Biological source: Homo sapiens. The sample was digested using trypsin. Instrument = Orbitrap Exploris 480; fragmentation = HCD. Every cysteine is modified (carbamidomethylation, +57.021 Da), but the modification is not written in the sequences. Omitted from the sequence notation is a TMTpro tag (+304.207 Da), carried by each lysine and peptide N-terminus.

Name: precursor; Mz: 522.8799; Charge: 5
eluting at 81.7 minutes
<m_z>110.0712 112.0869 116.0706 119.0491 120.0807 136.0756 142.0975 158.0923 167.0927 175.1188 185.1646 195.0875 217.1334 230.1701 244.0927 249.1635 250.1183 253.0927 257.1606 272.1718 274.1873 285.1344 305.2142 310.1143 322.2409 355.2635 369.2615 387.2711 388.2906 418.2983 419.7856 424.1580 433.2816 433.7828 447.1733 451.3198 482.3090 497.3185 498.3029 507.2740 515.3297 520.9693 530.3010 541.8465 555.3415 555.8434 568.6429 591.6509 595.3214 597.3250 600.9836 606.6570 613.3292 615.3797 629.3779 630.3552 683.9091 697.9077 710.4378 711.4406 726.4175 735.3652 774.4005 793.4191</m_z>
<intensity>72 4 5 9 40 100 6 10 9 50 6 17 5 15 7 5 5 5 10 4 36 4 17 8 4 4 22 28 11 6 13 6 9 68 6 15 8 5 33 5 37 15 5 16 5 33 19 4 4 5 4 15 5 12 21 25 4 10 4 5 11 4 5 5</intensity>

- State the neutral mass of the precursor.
  2609.363 Da. Working: subtract the proton mass 1.00728 from the m/z, then multiply by 5.

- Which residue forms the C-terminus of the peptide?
  Arginine, i.e. R.

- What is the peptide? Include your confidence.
  KEPFFHGHDNYDQLVR (prob. 0.99)

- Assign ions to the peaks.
  H immonium at 110.07 | R-17 immonium at 112.09 | F immonium at 120.08 | Y immonium at 136.08 | y1-17 at 158.09 | int(HG-28) at 167.09 | y1 at 175.12 | int(HG) at 195.09 | int(DQ) at 244.09 | int(HD) at 253.09 | y2-17 at 257.16 | y2 at 274.19 | int(FH) at 285.13 | tag ion at 305.21 | int(GHD) at 310.11 | b1^2+ at 369.26 | y3 at 387.27 | int(GHDN) at 424.16 | b2^2+ at 433.78 | int(HGHD) at 447.17 | b3^2+ at 482.31 | y4-18 at 497.32 | y4-17 at 498.30 | y4 at 515.33 | b8^3+ at 530.30 | b4^2+ at 555.84 | b9^3+ at 568.64 | b10^3+ at 606.66 | y5-17 at 613.33 | b5^2+ at 629.38 | y5 at 630.36 | b6^2+ at 697.91 | b7^2+ at 726.42 | y6 at 793.42

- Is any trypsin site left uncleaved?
  1, located after K1.

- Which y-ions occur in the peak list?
  y1, y2, y3, y4, y5 and y6.

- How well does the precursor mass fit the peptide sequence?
  The theoretical m/z is 522.8800, which gives an error of -0.2 ppm.

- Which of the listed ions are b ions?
  b1, b2, b3, b4, b5, b6, b7, b8, b9 and b10.